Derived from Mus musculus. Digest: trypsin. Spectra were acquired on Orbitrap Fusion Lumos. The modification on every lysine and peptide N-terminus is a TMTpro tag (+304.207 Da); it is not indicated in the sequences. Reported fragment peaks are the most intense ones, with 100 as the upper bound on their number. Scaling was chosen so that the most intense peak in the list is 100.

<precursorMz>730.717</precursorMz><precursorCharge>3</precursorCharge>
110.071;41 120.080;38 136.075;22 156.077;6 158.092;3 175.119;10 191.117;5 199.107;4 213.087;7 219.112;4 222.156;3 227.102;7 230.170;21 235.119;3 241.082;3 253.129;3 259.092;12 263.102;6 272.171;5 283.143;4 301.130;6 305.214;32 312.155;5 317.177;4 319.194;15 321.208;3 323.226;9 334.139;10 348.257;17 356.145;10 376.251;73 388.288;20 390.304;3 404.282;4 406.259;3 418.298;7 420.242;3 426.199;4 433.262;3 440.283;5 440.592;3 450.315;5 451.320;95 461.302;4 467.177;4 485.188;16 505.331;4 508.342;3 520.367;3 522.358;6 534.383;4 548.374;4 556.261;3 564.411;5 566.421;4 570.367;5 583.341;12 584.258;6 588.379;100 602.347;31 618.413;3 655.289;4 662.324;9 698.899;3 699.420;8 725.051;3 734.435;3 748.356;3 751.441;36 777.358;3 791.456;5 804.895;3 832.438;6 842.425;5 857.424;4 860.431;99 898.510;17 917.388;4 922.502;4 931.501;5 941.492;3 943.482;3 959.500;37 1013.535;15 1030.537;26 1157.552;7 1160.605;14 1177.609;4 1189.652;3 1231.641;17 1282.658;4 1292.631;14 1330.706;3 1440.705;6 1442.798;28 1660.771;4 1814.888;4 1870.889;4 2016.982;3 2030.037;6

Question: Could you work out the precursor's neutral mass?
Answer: 2189.129 Da, which is the difference m/z − 1.00728 multiplied by 3.

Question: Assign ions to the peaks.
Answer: y(1) at 451.320, y(2) at 588.379, y(3) at 751.441, y(4) at 898.510, y(5) at 1013.535, y(6) at 1160.605, y(7) at 1231.641, y(8) at 1330.706, y(12) at 1814.888, b(1) at 376.251, b(3) at 602.347, b(5) at 860.431, b(6) at 959.500, b(7) at 1030.537, b(8) at 1177.609, b(9) at 1292.631, y(2)-H2O at 570.367, b(5)-H2O at 842.425, b(6)-H2O at 941.492, a(1) at 348.257, a(5) at 832.438, a(6) at 931.501, internal AF-CO at 191.117, internal PE-CO at 199.107, internal AF at 219.112, internal PE at 227.102, internal EE-H2O at 241.082, internal EE at 259.092, internal FD at 263.102, internal YH at 301.130, internal AFD at 334.139, internal PEE at 356.145, internal PEEE at 485.188, internal PEEEV at 584.258, internal PEEEVA at 655.289, immonium H at 110.071, immonium F at 120.080, immonium Y at 136.075, whole tag at 305.214

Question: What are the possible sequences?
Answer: APEEEVAFDFYHK (confident)

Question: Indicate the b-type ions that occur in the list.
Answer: b1, b3, b5, b6, b7, b8 and b9.

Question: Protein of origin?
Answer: E3 ubiquitin-protein ligase UBR1 (Ubr1, O70481), residues 932 to 944.

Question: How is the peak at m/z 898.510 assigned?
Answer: The ion observed at m/z 898.510 is y(4). It represents the last 4 residues (FYHK), charge 1+.

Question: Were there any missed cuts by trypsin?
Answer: Count: 0.